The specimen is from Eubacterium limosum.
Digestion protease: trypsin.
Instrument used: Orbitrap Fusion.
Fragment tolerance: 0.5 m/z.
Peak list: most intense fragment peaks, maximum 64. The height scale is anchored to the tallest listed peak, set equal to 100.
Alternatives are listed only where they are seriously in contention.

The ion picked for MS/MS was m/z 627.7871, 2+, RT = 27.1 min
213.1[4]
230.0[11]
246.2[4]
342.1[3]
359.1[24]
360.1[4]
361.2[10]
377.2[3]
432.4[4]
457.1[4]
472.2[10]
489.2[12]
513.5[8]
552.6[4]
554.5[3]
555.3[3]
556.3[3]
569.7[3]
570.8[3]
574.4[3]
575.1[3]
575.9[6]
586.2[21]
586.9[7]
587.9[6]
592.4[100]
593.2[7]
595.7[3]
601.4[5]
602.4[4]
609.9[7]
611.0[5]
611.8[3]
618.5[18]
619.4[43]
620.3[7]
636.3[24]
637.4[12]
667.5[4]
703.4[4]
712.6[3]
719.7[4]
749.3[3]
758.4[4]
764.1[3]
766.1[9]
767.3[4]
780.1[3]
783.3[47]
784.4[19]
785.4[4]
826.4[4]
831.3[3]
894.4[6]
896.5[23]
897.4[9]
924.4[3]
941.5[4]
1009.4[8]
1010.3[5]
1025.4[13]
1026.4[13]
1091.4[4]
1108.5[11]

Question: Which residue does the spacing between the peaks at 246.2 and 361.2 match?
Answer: Taking the difference yields 115.0, in agreement with aspartate (D), residue mass 115.0.

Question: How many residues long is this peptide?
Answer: 11 residues.

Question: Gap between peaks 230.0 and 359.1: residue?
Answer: It works out to 129.1, which fits glutamate (E) (residue mass 129.0).

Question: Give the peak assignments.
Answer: y2 +VK (246.2); y3 +D (361.2); y4 +A (432.4); y5 +G (489.2); y6 +F (636.3); y7 +M[Oxidation] (783.3); y8 +I (896.5); y9 +E (1025.4); y10^2 +D (570.8); b2 +ND (230.0); b3 +E (359.1); b4 +I (472.2); b6 +M[Oxidation]F (766.1); b8 +GA (894.4); b9 +D (1009.4); b10 +V (1108.5); b2-NH3 (213.1); b3-NH3 (342.1); b6-NH3 (749.3); b10-NH3 (1091.4); b3 iso1 (360.1); y6 iso1 (637.4); b6 iso1 (767.3); y7 iso1 (784.4); y8 iso1 (897.4); b9 iso1 (1010.3)

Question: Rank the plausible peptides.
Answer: NDEIM[Oxidation]FGADVK [99%]

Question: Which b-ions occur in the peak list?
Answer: b2, b3, b4, b6, b8, b9 and b10.

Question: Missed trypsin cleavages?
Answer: Missed cleavages: none.